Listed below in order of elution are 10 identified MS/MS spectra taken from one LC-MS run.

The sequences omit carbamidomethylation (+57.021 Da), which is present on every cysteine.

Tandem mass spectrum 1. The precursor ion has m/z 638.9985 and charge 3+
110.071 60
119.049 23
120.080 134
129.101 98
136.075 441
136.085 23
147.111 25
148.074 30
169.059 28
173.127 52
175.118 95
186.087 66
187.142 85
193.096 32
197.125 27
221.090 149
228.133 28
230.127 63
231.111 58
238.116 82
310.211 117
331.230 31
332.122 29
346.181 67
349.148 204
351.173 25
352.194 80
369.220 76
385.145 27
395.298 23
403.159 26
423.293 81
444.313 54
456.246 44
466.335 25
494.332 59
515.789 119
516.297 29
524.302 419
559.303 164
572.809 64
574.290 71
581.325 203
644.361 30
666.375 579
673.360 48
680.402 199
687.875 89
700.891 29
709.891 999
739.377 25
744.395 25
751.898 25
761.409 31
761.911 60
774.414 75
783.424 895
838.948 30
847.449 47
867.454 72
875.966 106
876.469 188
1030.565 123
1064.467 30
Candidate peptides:
- YGQFSGLNPGGRPITPPR selected as M+1 (prob. 0.90)
PTMs: none
Bonds covered: 10 of 17
Peak annotations: 709.89 = y14(2+), 783.42 = y15(2+), 666.38 = y13(2+), 136.08 = imm Y, 524.30 = y10(2+), 349.15 = b3, 581.33 = y11(2+), 680.40 = y6, 876.47 = y17(2+) 13C, 221.09 = b2, 120.08 = imm F, 1030.57 = y10-NH3, 515.79 = y10-NH3(2+), 875.97 = y17(2+), 175.12 = y1, 352.19 = y3-NH3, 369.22 = y3, 774.41 = y15-H2O(2+), 867.45 = y17-NH3(2+), 186.09 = internal GQ, 572.81 = y11-NH3(2+), 847.45 = y16(2+), 193.10 = a2, 838.95 = y16-NH3(2+), 700.89 = y14-H2O(2+), 332.12 = b3-NH3, 228.13 = internal LN

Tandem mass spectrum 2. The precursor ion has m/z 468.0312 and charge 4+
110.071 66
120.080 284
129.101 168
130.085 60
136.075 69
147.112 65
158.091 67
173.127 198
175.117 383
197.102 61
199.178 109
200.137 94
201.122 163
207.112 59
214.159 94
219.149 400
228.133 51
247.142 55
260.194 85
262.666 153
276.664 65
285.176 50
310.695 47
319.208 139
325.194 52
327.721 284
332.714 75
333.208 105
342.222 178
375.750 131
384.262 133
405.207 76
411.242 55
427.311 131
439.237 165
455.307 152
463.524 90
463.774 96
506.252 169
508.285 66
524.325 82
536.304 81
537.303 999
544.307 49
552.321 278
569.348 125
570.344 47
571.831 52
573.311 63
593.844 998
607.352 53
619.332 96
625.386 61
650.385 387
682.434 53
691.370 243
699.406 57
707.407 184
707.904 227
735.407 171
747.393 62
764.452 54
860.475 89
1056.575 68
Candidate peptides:
- RGKINLIGRLQLTTER selected as M+1 (prob. 0.90)
PTMs: none
Bonds covered: 11 of 15
Peak annotations: 537.30 = y9(2+), 593.84 = y10(2+), 219.15 = b4-H2O(2+), 650.39 = y11(2+), 175.12 = y1, 552.32 = b5-NH3, 707.90 = y12(2+) 13C, 707.41 = y12(2+), 342.22 = b3, 506.25 = y4, 455.31 = b4, 427.31 = a4, 569.35 = b5, 333.21 = b6-NH3(2+), 619.33 = y5, 463.77 = parent-NH3(4+) 13C, 200.14 = internal IN-CO, 463.52 = parent-NH3(4+), 860.48 = y7, 405.21 = y3, 332.71 = b6-H2O(2+), 1056.58 = y9-NH3, 158.09 = y1-NH3, 276.66 = b5-NH3(2+), 747.39 = y6, 197.10 = b2-NH3, 625.39 = b11(2+), 682.43 = b6, 325.19 = b3-NH3, 228.13 = internal IN, 285.18 = b5(2+)

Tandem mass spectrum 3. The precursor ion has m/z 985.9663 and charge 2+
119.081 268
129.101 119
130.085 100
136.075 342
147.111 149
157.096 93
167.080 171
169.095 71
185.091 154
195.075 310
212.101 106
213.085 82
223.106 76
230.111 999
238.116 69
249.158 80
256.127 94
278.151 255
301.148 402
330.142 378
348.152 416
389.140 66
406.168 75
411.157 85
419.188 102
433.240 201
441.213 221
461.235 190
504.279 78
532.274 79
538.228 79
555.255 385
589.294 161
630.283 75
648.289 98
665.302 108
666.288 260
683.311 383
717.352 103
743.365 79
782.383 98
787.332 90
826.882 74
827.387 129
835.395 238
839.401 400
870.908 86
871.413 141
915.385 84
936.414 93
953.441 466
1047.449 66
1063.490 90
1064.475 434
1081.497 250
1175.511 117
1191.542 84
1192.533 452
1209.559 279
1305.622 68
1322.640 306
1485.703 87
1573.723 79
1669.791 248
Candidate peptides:
- TQAPSYLQQNGVQNYMK selected as M+1 (prob. 0.90)
PTMs: none
Bonds covered: 14 of 16
Peak annotations: 230.11 = b2, 953.44 = y8, 1192.53 = y10-NH3, 1064.48 = y9-NH3, 348.15 = internal PSY, 301.15 = b3, 839.40 = y7, 555.26 = y4, 683.31 = y5, 330.14 = internal PSY-H2O, 136.08 = imm Y, 1322.64 = y11, 1209.56 = y10, 666.29 = y5-NH3, 278.15 = y2, 1081.50 = y9, 1669.79 = y14, 835.40 = y14(2+), 441.21 = y3, 461.24 = internal PSYL, 167.08 = internal PS-H2O, 589.29 = internal PSYLQ, 185.09 = internal PS, 147.11 = y1, 871.41 = y15(2+) 13C, 827.39 = y14-NH3(2+) 13C, 129.10 = y1-H2O, 212.10 = b2-H2O, 717.35 = internal PSYLQQ, 419.19 = internal APSY, 130.09 = y1-NH3, 648.29 = b6, 782.38 = y6, 256.13 = internal APS, 157.10 = internal GV, 936.41 = y8-NH3, 1485.70 = y12, 870.91 = y15(2+), 213.09 = b2-NH3, 538.23 = y4-NH3, 406.17 = internal QNY, 630.28 = b6-H2O, 826.88 = y14-NH3(2+), 169.10 = internal AP, 238.12 = internal APS-H2O, 1305.62 = y11-NH3

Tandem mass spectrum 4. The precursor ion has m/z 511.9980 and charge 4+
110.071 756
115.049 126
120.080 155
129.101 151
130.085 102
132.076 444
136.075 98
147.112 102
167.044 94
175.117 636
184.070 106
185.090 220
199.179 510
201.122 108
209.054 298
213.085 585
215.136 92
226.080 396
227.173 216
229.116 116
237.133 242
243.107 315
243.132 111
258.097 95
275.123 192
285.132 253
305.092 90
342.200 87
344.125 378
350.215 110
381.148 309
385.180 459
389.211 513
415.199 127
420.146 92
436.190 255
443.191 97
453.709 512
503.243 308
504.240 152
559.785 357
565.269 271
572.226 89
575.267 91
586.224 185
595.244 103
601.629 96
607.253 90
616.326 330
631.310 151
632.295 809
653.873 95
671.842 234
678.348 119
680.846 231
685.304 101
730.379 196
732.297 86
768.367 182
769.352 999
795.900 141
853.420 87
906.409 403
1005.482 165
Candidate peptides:
- NQPDMVELLVHHGADVN(deam)R (prob. 0.99)
PTMs: deamidation on N17
Bonds covered: 14 of 17
Peak annotations: 769.35 = y7, 632.30 = y6, 110.07 = imm H, 175.12 = y1, 213.09 = internal PD, 389.21 = y3, 453.71 = y8(2+), 199.18 = internal LL-CO, 385.18 = y7(2+), 906.41 = y8, 226.08 = b2-NH3, 344.13 = internal PDM, 559.79 = y10(2+), 616.33 = y11(2+), 243.11 = b2, 381.15 = internal HGAD, 503.24 = y9(2+), 237.13 = internal VH, 671.84 = y12-H2O(2+), 680.85 = y12(2+), 185.09 = internal PD-CO, 227.17 = internal LL, 730.38 = y13(2+), 275.12 = internal HH, 586.22 = b5, 1005.48 = y9, 504.24 = y4, 795.90 = y14(2+), 229.12 = internal VE, 243.13 = internal EL, 350.22 = internal LVH, 201.12 = internal VE-CO, 443.19 = internal PDMV, 601.63 = y16(3+), 215.14 = internal EL-CO, 342.20 = internal VEL, 853.42 = y15(2+)

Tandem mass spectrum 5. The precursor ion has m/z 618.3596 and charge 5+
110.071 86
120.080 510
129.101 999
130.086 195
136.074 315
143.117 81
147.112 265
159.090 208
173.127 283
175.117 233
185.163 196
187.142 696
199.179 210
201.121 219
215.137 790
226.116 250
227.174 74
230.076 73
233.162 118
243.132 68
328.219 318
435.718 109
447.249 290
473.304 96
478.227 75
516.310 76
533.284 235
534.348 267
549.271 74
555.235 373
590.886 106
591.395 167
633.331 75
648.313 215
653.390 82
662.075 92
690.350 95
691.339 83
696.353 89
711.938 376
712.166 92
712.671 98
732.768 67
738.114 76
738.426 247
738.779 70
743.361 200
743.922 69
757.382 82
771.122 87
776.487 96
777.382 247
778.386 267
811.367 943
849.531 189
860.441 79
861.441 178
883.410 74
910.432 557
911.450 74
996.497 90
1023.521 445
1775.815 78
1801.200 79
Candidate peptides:
- DKAYKAVVNDATIFKLELPLKQKGVGLK selected as M+1 (prob. 0.85)
- DKAYKAVVN(deam)DATIFKLELPLKQKGVGLK (prob. 0.05)
Either deamidation, or the instrument picked a heavier isotope.
PTMs: none
Bonds covered: 7 of 27
Peak annotations, assuming the first: 129.10 = y1-H2O, 120.08 = imm F, 136.07 = imm Y, 534.35 = y10(2+), 147.11 = y1, 226.12 = b2-H2O, 130.09 = y1-NH3, 849.53 = y15(2+), 590.89 = y11(2+), 473.30 = y5, 771.12 = y21(3+), 478.23 = b4

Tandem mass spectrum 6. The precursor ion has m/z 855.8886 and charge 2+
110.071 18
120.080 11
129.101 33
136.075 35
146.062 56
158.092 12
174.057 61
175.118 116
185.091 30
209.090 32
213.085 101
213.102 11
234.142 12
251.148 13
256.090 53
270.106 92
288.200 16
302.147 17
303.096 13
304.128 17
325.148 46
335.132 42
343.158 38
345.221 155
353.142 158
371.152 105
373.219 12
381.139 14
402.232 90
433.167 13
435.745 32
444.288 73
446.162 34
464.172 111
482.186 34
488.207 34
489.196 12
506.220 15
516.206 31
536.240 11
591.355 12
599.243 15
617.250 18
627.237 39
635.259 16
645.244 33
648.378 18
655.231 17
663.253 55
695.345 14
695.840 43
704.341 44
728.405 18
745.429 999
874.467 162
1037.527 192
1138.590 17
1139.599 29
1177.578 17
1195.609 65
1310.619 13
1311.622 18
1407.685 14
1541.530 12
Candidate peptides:
- (carb)-MEPDGTYEPGFVGIR (prob. 0.99)
PTMs: carbamylation on the N-terminus
Bonds covered: 13 of 14
Peak annotations: 745.43 = y7, 1037.53 = y9, 874.47 = y8, 345.22 = y3, 175.12 = y1, 371.15 = internal PDGT, 213.09 = internal PD, 270.11 = internal PDG, 444.29 = y4, 1195.61 = y11, 663.25 = internal PDGTYE, 704.34 = y13(2+), 695.84 = y13-NH3(2+), 136.08 = imm Y, 185.09 = internal PD-CO, 1311.62 = y12 13C, 648.38 = y6, 728.41 = y7-NH3, 1177.58 = y11-H2O, 1138.59 = y10, 302.15 = internal PGF, 288.20 = y2, 1407.69 = y13, 695.35 = y13-H2O(2+), 1310.62 = y12, 591.36 = y5, 158.09 = y1-NH3, 373.22 = y7(2+), 120.08 = imm F

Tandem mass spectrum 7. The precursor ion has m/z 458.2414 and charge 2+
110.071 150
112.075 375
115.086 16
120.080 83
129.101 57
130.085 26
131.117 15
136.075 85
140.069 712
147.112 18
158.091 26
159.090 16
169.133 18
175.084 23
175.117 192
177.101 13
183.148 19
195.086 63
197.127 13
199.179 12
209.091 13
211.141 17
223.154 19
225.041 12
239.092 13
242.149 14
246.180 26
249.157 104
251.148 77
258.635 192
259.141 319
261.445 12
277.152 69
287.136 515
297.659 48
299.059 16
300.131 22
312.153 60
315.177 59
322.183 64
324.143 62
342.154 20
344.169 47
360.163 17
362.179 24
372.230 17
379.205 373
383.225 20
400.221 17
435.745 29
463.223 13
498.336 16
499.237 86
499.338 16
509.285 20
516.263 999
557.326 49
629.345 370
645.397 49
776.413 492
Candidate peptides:
- (ac)-PFLHGFR (prob. 0.99)
PTMs: acetylation on the N-terminus
Bonds covered: 6 of 6
Peak annotations: 516.26 = y4, 140.07 = b1, 287.14 = b2, 776.41 = y6, 112.08 = a1, 379.21 = y3, 629.35 = y5, 259.14 = a2, 258.64 = y4(2+), 175.12 = y1, 110.07 = imm H, 499.24 = y4-NH3, 120.08 = imm F, 251.15 = internal LH, 322.18 = y2, 195.09 = internal HG, 315.18 = y5(2+), 158.09 = y1-NH3, 362.18 = y3-NH3, 342.15 = internal HGF, 223.15 = internal LH-CO, 400.22 = b3

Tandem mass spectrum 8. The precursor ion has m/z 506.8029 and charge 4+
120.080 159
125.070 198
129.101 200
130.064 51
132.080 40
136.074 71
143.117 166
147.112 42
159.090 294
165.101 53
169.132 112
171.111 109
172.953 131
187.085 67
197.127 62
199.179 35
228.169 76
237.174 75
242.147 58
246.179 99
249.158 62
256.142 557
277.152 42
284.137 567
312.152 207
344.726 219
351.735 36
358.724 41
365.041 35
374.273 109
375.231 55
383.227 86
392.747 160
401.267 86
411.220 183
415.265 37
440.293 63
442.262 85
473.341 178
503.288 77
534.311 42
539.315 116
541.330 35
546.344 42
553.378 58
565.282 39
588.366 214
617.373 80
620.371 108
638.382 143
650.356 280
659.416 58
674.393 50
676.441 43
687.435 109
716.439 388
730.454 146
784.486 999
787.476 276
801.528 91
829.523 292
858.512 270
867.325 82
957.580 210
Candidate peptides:
- VAIRLYLQPWPVDVKVK (prob. 0.99)
PTMs: none
Bonds covered: 13 of 16
Peak annotations: 784.49 = y7, 284.14 = internal PW, 256.14 = internal PW-CO, 716.44 = b6, 159.09 = imm W, 829.52 = b7, 588.37 = y5, 957.58 = b8, 312.15 = internal PVD, 129.10 = y1-H2O, 411.22 = internal PVDV, 473.34 = y4, 143.12 = a2, 392.75 = y7(2+), 638.38 = internal PVDVKV, 539.32 = internal PVDVK, 169.13 = internal PV-CO, 171.11 = b2, 687.44 = y6, 374.27 = y3, 246.18 = y2, 801.53 = a7, 442.26 = internal VDVK, 228.17 = y2-H2O, 237.17 = y4(2+), 136.07 = imm Y, 440.29 = b4, 197.13 = internal PV, 249.16 = internal LY-CO, 553.38 = b5, 242.15 = internal LQ, 534.31 = y9(2+), 147.11 = y1, 277.15 = internal LY, 358.72 = b6(2+), 415.27 = b7(2+)

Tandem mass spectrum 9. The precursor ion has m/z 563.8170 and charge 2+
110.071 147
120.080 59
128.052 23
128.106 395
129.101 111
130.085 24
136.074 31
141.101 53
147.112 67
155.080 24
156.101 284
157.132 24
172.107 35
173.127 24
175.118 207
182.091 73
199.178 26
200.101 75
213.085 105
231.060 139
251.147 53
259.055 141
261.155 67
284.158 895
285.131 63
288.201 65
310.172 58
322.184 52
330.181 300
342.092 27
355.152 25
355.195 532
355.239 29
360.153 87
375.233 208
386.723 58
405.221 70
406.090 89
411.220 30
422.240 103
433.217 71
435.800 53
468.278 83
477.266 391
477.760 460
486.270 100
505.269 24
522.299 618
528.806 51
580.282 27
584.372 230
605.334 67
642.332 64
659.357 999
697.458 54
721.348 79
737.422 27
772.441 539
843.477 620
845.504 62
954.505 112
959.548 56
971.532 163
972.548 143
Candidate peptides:
- (ac)-IQALHFSLR (prob. 0.99)
PTMs: acetylation on the N-terminus
Bonds covered: 8 of 8
Peak annotations: 659.36 = y5, 284.16 = b2, 843.48 = y7, 522.30 = y4, 772.44 = y6, 355.20 = b3, 477.76 = y8-NH3(2+), 128.11 = a1, 477.27 = y8-H2O(2+), 330.18 = y5(2+), 156.10 = b1, 375.23 = y3, 175.12 = y1, 971.53 = y8, 110.07 = imm H, 954.51 = y8-NH3, 422.24 = y7(2+), 486.27 = y8(2+), 468.28 = b4, 200.10 = internal QA, 605.33 = b5, 288.20 = y2, 642.33 = y5-NH3, 285.13 = internal HF, 120.08 = imm F, 386.72 = y6(2+), 251.15 = internal LH, 322.18 = internal ALH, 172.11 = internal QA-CO, 411.22 = b7-H2O(2+), 505.27 = y4-NH3

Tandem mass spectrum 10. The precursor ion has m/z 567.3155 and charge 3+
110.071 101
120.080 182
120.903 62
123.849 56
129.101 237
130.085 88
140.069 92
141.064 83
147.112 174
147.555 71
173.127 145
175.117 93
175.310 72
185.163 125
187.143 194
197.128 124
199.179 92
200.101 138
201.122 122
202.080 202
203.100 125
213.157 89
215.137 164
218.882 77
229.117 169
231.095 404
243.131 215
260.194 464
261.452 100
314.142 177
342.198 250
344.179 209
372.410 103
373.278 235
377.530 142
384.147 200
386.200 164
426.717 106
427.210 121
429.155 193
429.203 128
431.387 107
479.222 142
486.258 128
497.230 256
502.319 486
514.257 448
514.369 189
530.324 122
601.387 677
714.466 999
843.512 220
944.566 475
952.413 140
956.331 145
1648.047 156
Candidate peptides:
- ISNAQLQ(deam)TELVEILK (prob. 0.85)
- ISNAQ(deam)LQTELVEILK (prob. 0.10)
The peaks do not settle the modification site.
PTMs: deamidation on Q7
Bonds covered: 11 of 14
Peak annotations, assuming the first: 714.47 = y6, 601.39 = y5, 502.32 = y4, 944.57 = y8, 260.19 = y2, 514.26 = b5, 231.10 = internal Q(deam)T, 497.23 = b5-NH3, 342.20 = internal ELV, 129.10 = y1-H2O, 373.28 = y3, 843.51 = y7, 243.13 = internal LQ(deam), 344.18 = internal LQ(deam)T, 202.08 = internal SN, 187.14 = y3(2+), 314.14 = internal NAQ, 147.11 = y1, 229.12 = internal VE, 215.14 = internal LQ(deam)-CO, 386.20 = b4, 173.13 = a2, 200.10 = internal AQ, 203.10 = internal Q(deam)T-CO, 185.16 = internal LV-CO, 201.12 = b2, 213.16 = internal LV, 130.09 = y1-NH3

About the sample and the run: organism=Homo sapiens. The sample was digested using trypsin. Fragmentation technique: HCD.